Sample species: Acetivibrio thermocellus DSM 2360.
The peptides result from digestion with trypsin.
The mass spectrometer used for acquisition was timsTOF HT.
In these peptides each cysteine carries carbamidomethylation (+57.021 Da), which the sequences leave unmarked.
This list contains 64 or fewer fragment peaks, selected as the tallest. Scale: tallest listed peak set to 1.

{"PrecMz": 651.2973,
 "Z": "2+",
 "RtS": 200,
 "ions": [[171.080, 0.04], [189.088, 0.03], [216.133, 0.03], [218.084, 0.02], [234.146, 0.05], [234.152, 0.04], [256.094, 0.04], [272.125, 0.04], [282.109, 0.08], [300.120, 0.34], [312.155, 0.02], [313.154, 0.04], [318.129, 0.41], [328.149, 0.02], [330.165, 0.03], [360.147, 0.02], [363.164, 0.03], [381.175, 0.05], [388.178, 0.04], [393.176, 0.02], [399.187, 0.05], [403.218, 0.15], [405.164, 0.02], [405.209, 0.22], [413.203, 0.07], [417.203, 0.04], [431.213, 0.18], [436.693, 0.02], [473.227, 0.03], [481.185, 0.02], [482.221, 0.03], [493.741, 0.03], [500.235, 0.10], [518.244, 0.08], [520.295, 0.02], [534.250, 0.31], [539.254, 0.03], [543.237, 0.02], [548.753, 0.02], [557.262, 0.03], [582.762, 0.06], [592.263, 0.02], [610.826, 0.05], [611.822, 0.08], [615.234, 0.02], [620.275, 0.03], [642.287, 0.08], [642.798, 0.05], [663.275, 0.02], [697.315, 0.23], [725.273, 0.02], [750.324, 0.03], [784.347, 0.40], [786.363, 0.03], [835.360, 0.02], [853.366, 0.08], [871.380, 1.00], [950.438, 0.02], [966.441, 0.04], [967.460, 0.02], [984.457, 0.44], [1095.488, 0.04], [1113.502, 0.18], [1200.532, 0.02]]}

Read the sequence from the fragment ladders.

The precursor's neutral mass is 1300.580 Da, given m/z 651.2973 and charge 2+.

y fragments, read from the C-terminus, starting with one water and one proton (19.018):
y2 234.146: +215.128 = a gap that could be K + S
y4 405.209: +171.063 = a gap that could be G + N
y5 534.250: +129.041 = E
y6 697.315: +163.065 = Y
y7 784.347: +87.032 = S
y8 871.380: +87.033 = S
y9 984.457: +113.077 = L/I
y10 1113.502: +129.045 = E
y11 1200.532: +87.030 = S
From the final y ion to the whole peptide (MH+): 101.06 = T

The b series is read from the N-terminus and starts from a proton (1.007):
b2 189.088: +188.081 = a gap that could be G + M, or S + T
b3 318.129: +129.041 = E
b4 431.213: +113.084 = L/I
b5 518.244: +87.031 = S

Together the steps give TSELSSYE<171.063><215.128>, with each open stretch written as its mass. Each L may be isoleucine.

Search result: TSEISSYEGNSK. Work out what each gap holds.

- GN: calculated 171.064, observed 171.063
- SK: calculated 215.127, observed 215.128
Whole peptide: calculated 1300.578 Da, measured 1300.580.

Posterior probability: 99%
Marked peaks: 871.380 -> y8; 984.457 -> y9; 318.129 -> b3; 784.347 -> y7; 300.120 -> b3-18; 534.250 -> y5; 697.315 -> y6; 405.209 -> y4; 431.213 -> b4; 1113.502 -> y10; 403.218 -> a4; 500.235 -> b5-18; 853.366 -> y8-18; 642.287 -> precursor-18^2+; 518.244 -> b5; 413.203 -> b4-18; 234.146 -> y2; 388.178 -> y4-17; 1095.488 -> y10-18; 966.441 -> y9-18; 216.133 -> y2-18; 189.088 -> b2; 330.165 -> internal SEI; 750.324 -> b7-18; 557.262 -> y10^2+; 1200.532 -> y11; 592.263 -> y11-17^2+; 312.155 -> internal SEI-18